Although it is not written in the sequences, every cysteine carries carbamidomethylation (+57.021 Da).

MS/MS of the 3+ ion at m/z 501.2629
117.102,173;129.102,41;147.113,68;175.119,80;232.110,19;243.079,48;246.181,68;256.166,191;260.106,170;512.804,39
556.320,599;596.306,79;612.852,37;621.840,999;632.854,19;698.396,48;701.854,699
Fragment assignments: 175.119 -> y1, 232.110 -> a2, 260.106 -> b2, 512.804 -> y9^2, 556.320 -> y10^2, 621.840 -> y11^2, 698.396 -> y6, 701.854 -> y12^2
Proposed sequence: VCMSGLRPANLQR
Conf.: 99%
Molecular formula: C61H108N22O18S2
Precursor error: +1.0 ppm
Intensity explained: 79%
Protein match: Aminotransferase (amaC, Q88GX7)
Residues: 376-388
Protein's organism: Pseudomonas putida
Order taken from the database: G5-R7, P8-Q12

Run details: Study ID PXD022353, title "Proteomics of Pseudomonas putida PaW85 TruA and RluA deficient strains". Sample species: Pseudomonas putida KT2440. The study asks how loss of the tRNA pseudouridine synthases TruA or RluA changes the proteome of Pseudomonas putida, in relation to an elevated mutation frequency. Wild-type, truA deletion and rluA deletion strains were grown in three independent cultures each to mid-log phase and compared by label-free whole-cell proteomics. Conditions of this sample: strain: PaW85 (KT2440 isogenic); material: whole cells; genotype: rluA deletion; medium: M9 glucose + casamino acids; time: mid-log phase. For digestion, trypsin was used. Acquisition instrument: LTQ Orbitrap XL.